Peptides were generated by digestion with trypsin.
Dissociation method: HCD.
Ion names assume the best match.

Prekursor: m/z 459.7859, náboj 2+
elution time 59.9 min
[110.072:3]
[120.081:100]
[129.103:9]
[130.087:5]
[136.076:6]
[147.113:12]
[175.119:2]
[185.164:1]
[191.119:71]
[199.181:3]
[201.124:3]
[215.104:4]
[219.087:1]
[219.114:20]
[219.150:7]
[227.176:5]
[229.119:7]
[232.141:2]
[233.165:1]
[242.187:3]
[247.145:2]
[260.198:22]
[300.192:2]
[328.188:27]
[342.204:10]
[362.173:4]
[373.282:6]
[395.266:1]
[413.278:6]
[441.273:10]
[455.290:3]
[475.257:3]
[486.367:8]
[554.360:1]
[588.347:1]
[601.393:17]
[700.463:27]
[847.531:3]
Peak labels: 120.08 imm. F | 191.12 a2 | 700.46 y6 | 328.19 int(VDL) | 260.20 y2 | 219.11 b2 | 601.39 y5 | 147.11 y1 | 441.27 int(VDLI) | 342.20 int(DLI) | 129.10 y1-H2O | 486.37 y4 | 219.15 int(FV-CO) | 229.12 int(DL) | 373.28 y3 | 130.09 y1-NH3 | 227.18 int(LI) | 362.17 int(FVD) | 215.10 int(VD) | 847.53 y7 | 199.18 int(LI-CO) | 455.29 int(DLIL) | 201.12 int(DL-CO) | 242.19 y2-H2O | 475.26 int(FVDL) | 247.15 int(FV)
Assignment: AFVDLILK 99%
Theoretical neutral mass: 917.5586 Da
Precursor error: -1.5 ppm
Intensity explained: 93%
Bonds covered: 7 of 7
Stretches of unproven order: none